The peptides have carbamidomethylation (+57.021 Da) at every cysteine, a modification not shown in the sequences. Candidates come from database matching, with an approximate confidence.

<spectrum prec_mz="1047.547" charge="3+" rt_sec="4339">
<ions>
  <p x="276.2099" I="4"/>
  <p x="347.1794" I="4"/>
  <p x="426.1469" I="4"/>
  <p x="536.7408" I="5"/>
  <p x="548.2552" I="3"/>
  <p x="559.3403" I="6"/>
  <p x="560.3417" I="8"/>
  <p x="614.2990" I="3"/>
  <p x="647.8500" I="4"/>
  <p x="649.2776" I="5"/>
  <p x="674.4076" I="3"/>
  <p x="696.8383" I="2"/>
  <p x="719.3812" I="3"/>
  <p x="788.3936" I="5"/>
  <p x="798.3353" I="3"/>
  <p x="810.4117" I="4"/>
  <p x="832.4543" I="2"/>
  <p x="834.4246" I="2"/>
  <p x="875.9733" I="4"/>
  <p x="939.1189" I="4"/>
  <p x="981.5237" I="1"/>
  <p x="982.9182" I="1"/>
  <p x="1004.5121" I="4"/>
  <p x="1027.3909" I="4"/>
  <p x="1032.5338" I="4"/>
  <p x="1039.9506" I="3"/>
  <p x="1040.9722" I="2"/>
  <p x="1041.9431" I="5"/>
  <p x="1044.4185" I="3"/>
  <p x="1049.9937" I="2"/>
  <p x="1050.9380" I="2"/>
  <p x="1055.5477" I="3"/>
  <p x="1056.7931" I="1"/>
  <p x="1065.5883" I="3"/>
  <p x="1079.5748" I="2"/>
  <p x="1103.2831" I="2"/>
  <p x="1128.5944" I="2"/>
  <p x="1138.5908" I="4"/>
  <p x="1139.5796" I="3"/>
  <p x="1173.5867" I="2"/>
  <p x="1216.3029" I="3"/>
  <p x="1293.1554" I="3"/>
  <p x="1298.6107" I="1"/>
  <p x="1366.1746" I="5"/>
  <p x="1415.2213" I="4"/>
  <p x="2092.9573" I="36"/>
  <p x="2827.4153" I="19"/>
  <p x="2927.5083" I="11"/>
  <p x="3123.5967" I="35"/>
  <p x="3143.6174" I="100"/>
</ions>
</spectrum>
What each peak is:
m/z 559.34: y4
m/z 696.84: y12 2+
m/z 810.41: y14 2+ +IN
m/z 2827.42: y26
m/z 719.38: b7
Call: LTVPGNHFVVASGELINGQEVFSADHFKK
Confidence: toss-up, 60%
Competing matches: n/a

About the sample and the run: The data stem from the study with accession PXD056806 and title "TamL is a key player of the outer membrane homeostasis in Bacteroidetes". Species: Flavobacterium johnsoniae. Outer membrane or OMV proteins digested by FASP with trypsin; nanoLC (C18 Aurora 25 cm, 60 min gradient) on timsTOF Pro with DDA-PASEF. The proteins underwent trypsin digestion. Recorded on timsTOF Pro.